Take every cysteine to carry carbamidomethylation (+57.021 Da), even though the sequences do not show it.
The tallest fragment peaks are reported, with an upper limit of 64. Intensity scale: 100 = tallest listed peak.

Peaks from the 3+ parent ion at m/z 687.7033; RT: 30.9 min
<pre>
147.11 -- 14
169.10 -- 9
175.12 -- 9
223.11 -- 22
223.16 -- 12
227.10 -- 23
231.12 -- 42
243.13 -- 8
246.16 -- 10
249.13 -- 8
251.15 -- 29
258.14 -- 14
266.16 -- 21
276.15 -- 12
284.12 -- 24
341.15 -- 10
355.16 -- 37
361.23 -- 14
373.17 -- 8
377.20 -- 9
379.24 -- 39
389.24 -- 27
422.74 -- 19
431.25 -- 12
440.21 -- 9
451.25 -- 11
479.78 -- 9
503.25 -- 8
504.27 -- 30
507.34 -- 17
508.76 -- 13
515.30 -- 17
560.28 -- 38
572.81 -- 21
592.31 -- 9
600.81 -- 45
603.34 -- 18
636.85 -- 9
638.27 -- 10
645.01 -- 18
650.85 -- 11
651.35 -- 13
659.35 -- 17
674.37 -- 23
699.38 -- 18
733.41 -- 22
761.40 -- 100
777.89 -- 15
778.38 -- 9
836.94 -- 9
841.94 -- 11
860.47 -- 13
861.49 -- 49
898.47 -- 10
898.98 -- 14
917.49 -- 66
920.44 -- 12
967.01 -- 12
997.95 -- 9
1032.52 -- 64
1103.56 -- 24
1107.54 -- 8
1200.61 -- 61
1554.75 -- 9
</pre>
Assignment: KHLKPEQPADGVSAVDLEK [99%]
Mods: none | Molecular formula: C90H149N25O30 | Calculated mass: 2060.0902 Da | Precursor error: -1.0 ppm | Matched intensity: 79% | Bond coverage: 16 of 18 | Protein's organism: Homo sapiens | Stretches of unproven order: P5-Q7
What each peak is:
<pre>
147.11 -- 14 = y1
169.10 -- 9 = internal PA
175.12 -- 9 = ?
223.11 -- 22 = ?
223.16 -- 12 = internal HL-CO
227.10 -- 23 = internal PE
231.12 -- 42 = ?
243.13 -- 8 = internal LE
246.16 -- 10 = ?
249.13 -- 8 = b2-NH3
251.15 -- 29 = internal HL
258.14 -- 14 = y2-H2O
266.16 -- 21 = b2
276.15 -- 12 = y2
284.12 -- 24 = internal PAD
341.15 -- 10 = internal PADG
355.16 -- 37 = internal PEQ
361.23 -- 14 = b3-H2O
373.17 -- 8 = internal SAVD
377.20 -- 9 = ?
379.24 -- 39 = b3
389.24 -- 27 = y3
422.74 -- 19 = b7-NH3^2
431.25 -- 12 = b7^2
440.21 -- 9 = internal PADGV
451.25 -- 11 = ?
479.78 -- 9 = b8^2
503.25 -- 8 = ?
504.27 -- 30 = y4
507.34 -- 17 = b4
508.76 -- 13 = ?
515.30 -- 17 = b9^2
560.28 -- 38 = ?
572.81 -- 21 = b10^2
592.31 -- 9 = ?
600.81 -- 45 = y12^2
603.34 -- 18 = y5
636.85 -- 9 = ?
638.27 -- 10 = internal PEQPAD
645.01 -- 18 = y18^3
650.85 -- 11 = b12^2
651.35 -- 13 = b12^2 M+1
659.35 -- 17 = ?
674.37 -- 23 = y6
699.38 -- 18 = ?
733.41 -- 22 = ?
761.40 -- 100 = y7
777.89 -- 15 = y15^2
778.38 -- 9 = ?
836.94 -- 9 = b16^2
841.94 -- 11 = y16^2
860.47 -- 13 = y8
861.49 -- 49 = b7
898.47 -- 10 = y17^2
898.98 -- 14 = y17^2 M+1
917.49 -- 66 = y9
920.44 -- 12 = ?
967.01 -- 12 = y18^2
997.95 -- 9 = ?
1032.52 -- 64 = y10
1103.56 -- 24 = y11
1107.54 -- 8 = ?
1200.61 -- 61 = y12
1554.75 -- 9 = y15
</pre>

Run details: The sample was obtained from Homo sapiens. Sample conditions: method: label-free. Proteins were subjected to digestion with trypsin. Fragmented using HCD.